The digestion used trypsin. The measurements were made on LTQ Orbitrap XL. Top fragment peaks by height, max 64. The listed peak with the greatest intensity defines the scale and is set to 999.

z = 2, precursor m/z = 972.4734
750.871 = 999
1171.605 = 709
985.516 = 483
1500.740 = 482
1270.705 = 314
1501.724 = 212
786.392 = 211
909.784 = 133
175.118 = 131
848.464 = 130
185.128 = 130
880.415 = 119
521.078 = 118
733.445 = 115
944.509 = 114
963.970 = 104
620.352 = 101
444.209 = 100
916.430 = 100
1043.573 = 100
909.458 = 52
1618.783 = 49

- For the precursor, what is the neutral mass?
  The neutral mass is 1942.932 Da, from (m/z − 1.00728) × 2.

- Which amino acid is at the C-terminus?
  Arginine, written R.

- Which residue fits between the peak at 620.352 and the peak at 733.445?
  Gap of 113.093 observed, consistent with residue mass 113.084 for leucine or isoleucine (L/I).

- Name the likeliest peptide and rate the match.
  IAGSDPTMWHDIFLANR [99%]

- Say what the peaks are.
  y1 175.118, b2 185.128, b5 444.209, y5 620.352, y6 733.445, y12 2+ 750.871, y7 848.464, y15 2+ 880.415, precursor-NH3 2+ 963.970, y8 985.516, y9 1171.605, y12 1500.740